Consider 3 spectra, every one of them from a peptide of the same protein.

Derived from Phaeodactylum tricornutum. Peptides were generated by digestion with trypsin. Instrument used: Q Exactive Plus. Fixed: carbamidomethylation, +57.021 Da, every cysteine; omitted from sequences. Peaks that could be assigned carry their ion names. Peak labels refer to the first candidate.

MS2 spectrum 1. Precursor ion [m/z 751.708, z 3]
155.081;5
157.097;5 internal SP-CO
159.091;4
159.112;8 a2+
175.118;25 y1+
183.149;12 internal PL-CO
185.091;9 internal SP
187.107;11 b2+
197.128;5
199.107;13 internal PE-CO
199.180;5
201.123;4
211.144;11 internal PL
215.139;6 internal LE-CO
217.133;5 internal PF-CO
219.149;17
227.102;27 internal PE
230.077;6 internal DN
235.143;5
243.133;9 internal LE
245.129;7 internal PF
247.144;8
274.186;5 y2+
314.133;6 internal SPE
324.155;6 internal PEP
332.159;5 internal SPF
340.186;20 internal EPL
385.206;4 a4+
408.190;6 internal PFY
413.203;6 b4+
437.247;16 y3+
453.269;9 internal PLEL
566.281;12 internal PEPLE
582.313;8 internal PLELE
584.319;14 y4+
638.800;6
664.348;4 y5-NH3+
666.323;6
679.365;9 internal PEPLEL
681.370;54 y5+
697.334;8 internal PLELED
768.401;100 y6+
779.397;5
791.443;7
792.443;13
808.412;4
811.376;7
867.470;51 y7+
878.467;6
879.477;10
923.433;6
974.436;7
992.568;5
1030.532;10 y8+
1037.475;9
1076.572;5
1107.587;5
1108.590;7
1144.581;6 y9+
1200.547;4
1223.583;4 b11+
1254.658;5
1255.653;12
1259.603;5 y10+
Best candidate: VSPEPLELEDNYVSPFYVR
Conf.: 99%

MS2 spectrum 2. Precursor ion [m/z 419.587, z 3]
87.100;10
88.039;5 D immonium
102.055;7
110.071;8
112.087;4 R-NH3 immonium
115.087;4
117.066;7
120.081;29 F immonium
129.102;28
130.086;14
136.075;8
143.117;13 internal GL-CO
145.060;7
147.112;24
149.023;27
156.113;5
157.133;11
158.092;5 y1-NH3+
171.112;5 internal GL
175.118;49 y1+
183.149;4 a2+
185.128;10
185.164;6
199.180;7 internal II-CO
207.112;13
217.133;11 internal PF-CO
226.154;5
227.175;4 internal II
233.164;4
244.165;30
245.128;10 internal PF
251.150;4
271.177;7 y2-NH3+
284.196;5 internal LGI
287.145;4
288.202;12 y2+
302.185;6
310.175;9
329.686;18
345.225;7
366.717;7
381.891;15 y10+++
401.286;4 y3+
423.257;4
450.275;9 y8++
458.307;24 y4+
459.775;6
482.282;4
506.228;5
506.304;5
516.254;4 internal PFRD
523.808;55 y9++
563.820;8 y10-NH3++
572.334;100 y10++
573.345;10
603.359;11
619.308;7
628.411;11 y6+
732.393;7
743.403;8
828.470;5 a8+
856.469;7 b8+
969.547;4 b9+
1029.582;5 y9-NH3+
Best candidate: IPFRDGLGIIR
Conf.: 99%

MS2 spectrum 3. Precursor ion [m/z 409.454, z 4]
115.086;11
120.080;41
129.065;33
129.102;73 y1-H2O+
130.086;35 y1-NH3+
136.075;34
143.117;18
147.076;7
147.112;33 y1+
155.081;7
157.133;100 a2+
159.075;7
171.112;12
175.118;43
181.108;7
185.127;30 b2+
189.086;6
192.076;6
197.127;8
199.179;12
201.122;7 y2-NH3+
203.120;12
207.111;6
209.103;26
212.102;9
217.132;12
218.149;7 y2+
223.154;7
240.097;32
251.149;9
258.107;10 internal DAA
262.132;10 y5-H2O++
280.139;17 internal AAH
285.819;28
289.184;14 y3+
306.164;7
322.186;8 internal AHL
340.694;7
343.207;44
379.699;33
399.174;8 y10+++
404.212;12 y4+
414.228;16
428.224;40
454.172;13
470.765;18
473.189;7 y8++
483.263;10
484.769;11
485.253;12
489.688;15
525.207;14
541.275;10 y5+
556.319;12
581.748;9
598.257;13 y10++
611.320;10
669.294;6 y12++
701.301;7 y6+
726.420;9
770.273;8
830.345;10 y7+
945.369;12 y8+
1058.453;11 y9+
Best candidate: ALLAAHLDECHDAAK
Conf.: 99%

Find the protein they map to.
Homoserine dehydrogenase (PTTT1_LOCUS41550, A0A8J9X791).

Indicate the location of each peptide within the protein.
ALLAAHLDECHDAAK (111-125), VSPEPLELEDNYVSPFYVR (343-361), IPFRDGLGIIR (362-372).

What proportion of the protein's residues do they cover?
Coverage by residue: 45 of 437 (10%).